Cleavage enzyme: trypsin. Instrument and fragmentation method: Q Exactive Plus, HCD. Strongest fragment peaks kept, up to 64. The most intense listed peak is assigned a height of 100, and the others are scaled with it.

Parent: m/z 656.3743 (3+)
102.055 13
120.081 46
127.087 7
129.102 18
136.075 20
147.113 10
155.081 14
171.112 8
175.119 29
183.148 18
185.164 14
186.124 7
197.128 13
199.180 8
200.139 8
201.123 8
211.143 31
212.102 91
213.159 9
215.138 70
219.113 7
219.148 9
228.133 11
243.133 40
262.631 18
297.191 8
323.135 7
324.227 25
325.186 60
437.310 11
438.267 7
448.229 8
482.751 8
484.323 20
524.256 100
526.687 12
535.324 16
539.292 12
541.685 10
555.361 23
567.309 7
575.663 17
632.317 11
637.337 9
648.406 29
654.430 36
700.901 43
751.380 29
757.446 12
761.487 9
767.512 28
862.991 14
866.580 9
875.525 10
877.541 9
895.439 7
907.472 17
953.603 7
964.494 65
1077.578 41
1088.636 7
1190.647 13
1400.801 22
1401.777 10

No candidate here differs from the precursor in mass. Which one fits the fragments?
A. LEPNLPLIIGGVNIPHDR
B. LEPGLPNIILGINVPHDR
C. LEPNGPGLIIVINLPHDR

Result: A, LEPNLPLIIGGVNIPHDR. The matched b and y ions number 17 for A, 6 for B and 8 for C.

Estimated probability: 99%
Peak annotations: 102.055 [imm. E], 171.112 [int IG], 175.119 [y1], 183.148 [int LP-CO], 200.139 [int NL-CO], 211.143 [int LP], 212.102 [int PN], 215.138 [a2], 228.133 [int NL], 243.133 [b2], 262.631 [y4^2], 324.227 [int LPL], 325.186 [int PNL], 437.310 [int LPLI], 438.267 [int NLPL], 482.751 [y9^2], 524.256 [y4], 535.324 [int PNLPL], 539.292 [y10^2], 567.309 [b5], 575.663 [y16^3], 637.337 [y5], 648.406 [int PNLPLI], 700.901 [y13^2], 751.380 [y6], 757.446 [y14^2], 862.991 [y16^2], 907.472 [y8], 964.494 [y9], 1077.578 [y10], 1190.647 [y11], 1400.801 [y13]